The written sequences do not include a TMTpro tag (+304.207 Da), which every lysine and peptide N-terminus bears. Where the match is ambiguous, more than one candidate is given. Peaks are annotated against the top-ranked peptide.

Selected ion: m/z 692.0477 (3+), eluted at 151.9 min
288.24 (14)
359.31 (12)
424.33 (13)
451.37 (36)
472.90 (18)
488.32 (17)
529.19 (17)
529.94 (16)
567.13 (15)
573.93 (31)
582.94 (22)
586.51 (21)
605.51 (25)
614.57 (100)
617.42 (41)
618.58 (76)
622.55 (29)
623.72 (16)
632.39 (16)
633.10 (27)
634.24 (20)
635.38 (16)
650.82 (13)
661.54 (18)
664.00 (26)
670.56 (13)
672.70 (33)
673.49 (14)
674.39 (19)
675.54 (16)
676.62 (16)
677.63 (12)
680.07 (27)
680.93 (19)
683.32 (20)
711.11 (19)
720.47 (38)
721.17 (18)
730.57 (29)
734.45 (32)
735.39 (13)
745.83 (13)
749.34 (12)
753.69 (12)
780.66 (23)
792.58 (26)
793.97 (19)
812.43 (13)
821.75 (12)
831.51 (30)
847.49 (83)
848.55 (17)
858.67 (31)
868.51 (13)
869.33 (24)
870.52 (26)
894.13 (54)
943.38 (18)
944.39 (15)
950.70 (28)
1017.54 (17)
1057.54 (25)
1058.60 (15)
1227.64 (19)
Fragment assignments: 288.24 y2; 359.31 y3; 488.32 y4; 617.42 y5; 730.57 y6; 831.51 y7; 1017.54 y8; 1227.64 y10; 614.57 y10(2+); 792.58 y13(2+); 734.45 b3; 847.49 b4; 622.55 b7(2+); 672.70 b8(2+); 793.97 b10(2+); 858.67 b11(2+); 894.13 b12(2+); 950.70 b13(2+); 664.00 b8-H2O(2+); 720.47 b9-H2O(2+); 735.39 b3+i; 848.55 b4+i
Rank 1: WENLPLWTLEEALR
Confidence: 99%
Modified residues: only the fixed ones
Chemical formula: C91[13C]7H149N21[15N]2O26
Monoisotopic mass: 2073.1220 Da
Cleavages seen: 11 of 13
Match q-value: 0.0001
From protein: Terminal nucleotidyltransferase 4B (TENT4B, Q8NDF8)
Position in protein: 186-199
Organism: Homo sapiens
Order taken from the database: E2-N3, P5-L6

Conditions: The analysed material came from Homo sapiens. The sample: strain: HEK293T; material: cultured cells; extract: AHA-labelled newly synthesized proteins, streptavidin enrichment. The proteins had been digested by trypsin. Recorded with CID fragmentation (instrument: Orbitrap Fusion Lumos). Expect fragment mass errors of up to 0.5 m/z.